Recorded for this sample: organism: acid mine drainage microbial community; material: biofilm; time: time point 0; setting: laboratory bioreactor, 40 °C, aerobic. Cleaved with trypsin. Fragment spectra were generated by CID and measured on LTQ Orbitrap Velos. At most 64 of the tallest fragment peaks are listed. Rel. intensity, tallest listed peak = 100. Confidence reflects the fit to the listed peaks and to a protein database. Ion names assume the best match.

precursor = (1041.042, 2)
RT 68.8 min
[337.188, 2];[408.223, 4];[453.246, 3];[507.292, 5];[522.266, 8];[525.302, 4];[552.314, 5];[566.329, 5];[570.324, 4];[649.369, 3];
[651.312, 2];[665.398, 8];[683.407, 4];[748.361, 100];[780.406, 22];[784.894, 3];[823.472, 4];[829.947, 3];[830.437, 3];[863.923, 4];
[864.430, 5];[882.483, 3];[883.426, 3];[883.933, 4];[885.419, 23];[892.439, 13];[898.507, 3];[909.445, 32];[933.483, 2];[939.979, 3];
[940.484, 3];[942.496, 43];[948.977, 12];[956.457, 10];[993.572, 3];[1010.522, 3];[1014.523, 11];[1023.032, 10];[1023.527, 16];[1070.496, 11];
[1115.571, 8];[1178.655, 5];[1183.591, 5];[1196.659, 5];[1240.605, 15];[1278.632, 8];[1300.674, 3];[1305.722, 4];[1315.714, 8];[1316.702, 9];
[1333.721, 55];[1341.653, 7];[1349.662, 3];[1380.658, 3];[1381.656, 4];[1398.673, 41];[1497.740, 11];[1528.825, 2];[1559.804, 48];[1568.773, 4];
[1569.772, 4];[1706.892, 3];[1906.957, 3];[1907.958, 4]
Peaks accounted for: 522.266 (y(4)); 651.312 (y(5)); 748.361 (y(6)); 885.419 (y(7)); 956.457 (y(8)); 1070.496 (y(9)); 1183.591 (y(10)); 1240.605 (y(11)); 1341.653 (y(12)); 1398.673 (y(13)); 1497.740 (y(14)); 1568.773 (y(15)); 784.894 (y(15)^2); 863.923 (y(17)^2); 892.439 (y(18)^2); 948.977 (y(19)^2); 683.407 (b(8)); 898.507 (b(11)); 1196.659 (b(14)); 1333.721 (b(15)); 1559.804 (b(17)); 780.406 (b(17)^2); 1706.892 (b(18)); 1906.957 (b(20)); 1380.658 (y(13)-H2O); 1381.656 (y(13)-NH3); 883.426 (y(18)-H2O^2); 883.933 (y(18)-NH3^2); 939.979 (y(19)-H2O^2); 566.329 (b(7)-H2O); 665.398 (b(8)-H2O); 823.472 (b(10)-H2O); 993.572 (b(12)-H2O); 1178.655 (b(14)-H2O); 1315.714 (b(15)-H2O); 1316.702 (b(15)-NH3); 1305.722 (a(15)); 864.430 (y(17)^2 iso1); 940.484 (y(19)-H2O^2 iso1); 1569.772 (y(15) iso1); 1907.958 (b(20) iso1)
Top hit: LAIGGTAVGTGLNAHPEFAER
Probability: 0.99
Explained intensity: 73% | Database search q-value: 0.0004 | Residues the ladder does not order: L1-A2, G5-T6, A19-E20